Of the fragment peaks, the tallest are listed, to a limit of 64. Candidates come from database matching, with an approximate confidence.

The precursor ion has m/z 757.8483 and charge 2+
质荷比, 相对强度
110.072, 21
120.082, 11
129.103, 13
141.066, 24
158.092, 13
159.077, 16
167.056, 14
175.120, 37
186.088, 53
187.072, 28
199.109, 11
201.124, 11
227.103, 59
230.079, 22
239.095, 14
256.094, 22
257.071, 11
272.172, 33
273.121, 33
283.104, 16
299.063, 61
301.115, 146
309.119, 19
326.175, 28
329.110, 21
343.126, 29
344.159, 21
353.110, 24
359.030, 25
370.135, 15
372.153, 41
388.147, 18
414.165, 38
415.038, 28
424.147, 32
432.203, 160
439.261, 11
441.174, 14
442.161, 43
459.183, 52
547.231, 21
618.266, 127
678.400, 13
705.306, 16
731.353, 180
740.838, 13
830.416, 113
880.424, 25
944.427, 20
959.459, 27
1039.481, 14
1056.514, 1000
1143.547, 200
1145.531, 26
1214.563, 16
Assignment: ADNASPEVIADC(+57.02)PR [99%]
Modified residues: carbamidomethylation on C12
Calculated monoisotopic mass: 1513.6831 Da
Mass error: -0.7 ppm
Backbone bonds with an ion: 12 of 13
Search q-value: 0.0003
Residues whose order the peaks leave open: A1-D2
Fragment assignments: y1-NH3 = 158.092; a2 = 159.077; y1 = 175.120; internal-NA = 186.088; b2 = 187.072; internal-PE-CO = 199.109; internal-PE = 227.103; internal-DN = 230.079; y2 = 272.172; a3 = 273.121; b3-H2O = 283.104; b3 = 301.115; internal-PEV = 326.175; a4 = 344.159; b4 = 372.153; internal-DNAS = 388.147; y3 = 432.203; b5-H2O = 441.174; b5-NH3 = 442.161; b5 = 459.183; y4 = 547.231; y5 = 618.266; y6 = 731.353; y7 = 830.416; y8 = 959.459; y9-NH3 = 1039.481; y9 = 1056.514; y10 = 1143.547

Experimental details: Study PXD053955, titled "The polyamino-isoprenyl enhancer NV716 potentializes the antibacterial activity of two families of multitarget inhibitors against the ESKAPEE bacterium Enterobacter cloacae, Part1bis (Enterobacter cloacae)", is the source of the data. This one is from Enterobacter cloacae. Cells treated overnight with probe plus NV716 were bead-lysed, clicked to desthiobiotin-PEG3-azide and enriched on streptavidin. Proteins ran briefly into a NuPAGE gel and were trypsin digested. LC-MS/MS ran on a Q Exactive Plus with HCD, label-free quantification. Experimental condition: strain: ATCC 23355; material: cell lysate; extract: streptavidin enrichment of click-labelled proteins. The protease here was trypsin. Analysis was carried out on Q Exactive Plus. These are deconvoluted peaks, so an ion of higher charge, the precursor included, can appear at its 1+ m/z.